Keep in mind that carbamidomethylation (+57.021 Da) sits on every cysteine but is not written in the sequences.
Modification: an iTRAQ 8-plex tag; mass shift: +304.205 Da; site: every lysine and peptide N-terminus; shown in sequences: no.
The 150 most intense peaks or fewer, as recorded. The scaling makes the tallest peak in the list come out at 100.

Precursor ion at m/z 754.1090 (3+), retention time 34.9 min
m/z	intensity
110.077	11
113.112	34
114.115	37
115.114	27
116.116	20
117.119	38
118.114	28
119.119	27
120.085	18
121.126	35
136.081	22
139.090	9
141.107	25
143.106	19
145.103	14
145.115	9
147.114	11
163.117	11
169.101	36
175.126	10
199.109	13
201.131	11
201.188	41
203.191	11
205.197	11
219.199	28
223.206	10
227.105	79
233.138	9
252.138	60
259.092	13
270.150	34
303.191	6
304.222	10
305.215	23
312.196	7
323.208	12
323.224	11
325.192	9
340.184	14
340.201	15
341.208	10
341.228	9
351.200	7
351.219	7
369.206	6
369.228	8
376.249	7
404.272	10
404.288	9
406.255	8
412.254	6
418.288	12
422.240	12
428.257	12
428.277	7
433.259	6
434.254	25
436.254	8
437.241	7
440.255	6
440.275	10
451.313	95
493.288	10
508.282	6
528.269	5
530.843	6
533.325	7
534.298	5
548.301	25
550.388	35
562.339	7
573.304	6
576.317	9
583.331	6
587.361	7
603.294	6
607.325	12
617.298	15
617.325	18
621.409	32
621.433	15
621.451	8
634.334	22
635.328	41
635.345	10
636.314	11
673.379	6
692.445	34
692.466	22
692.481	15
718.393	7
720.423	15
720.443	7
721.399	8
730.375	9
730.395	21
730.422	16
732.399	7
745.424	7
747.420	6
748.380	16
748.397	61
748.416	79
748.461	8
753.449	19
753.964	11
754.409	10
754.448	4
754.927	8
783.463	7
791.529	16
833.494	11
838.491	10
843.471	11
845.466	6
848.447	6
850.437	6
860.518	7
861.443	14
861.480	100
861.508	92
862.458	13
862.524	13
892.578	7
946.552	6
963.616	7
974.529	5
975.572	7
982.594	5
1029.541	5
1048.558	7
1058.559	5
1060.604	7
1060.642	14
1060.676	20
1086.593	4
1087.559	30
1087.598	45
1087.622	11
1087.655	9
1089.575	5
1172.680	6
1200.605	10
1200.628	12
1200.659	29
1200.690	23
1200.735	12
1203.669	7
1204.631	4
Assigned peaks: {"451.313": "y1 +K", "550.388": "y2 +V", "621.433": "y3 +A", "692.466": "y4 +A", "791.529": "y5 +V", "892.578": "y6 +T", "963.616": "y7 +A", "1060.676": "y8 +P", "530.843": "y8^2", "434.254": "b1 +E", "548.301": "b2 +N", "635.328": "b3 +S", "748.416": "b4 +I", "861.508": "b5 +I", "1087.598": "b7 +PE", "1200.690": "b8 +I", "748.461": "y12-NH3^2", "617.325": "b3-H2O", "730.395": "b4-H2O", "843.471": "b5-H2O", "406.255": "a1", "607.325": "a3", "720.423": "a4", "1172.680": "a8", "437.241": "int. PEIP", "440.255": "int. PATVA", "305.215": "tag ion", "113.112": "tag reporter", "114.115": "tag reporter", "115.114": "tag reporter", "116.116": "tag reporter", "117.119": "tag reporter", "118.114": "tag reporter", "119.119": "tag reporter"}
Proposed peptide: ENSIIPEIPATVAAVK
Est. probability: 99%
Mods: only the fixed ones
Chemical formula: C88[13C]14H174N24[15N]2O30
Monoisotopic mass: 2259.3300 Da
Intensity explained: 36%
Bonds covered: 14 of 15
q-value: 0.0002

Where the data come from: Organism: Arachis hypogaea. Enzyme: trypsin. The spectra were recorded on TripleTOF 5600.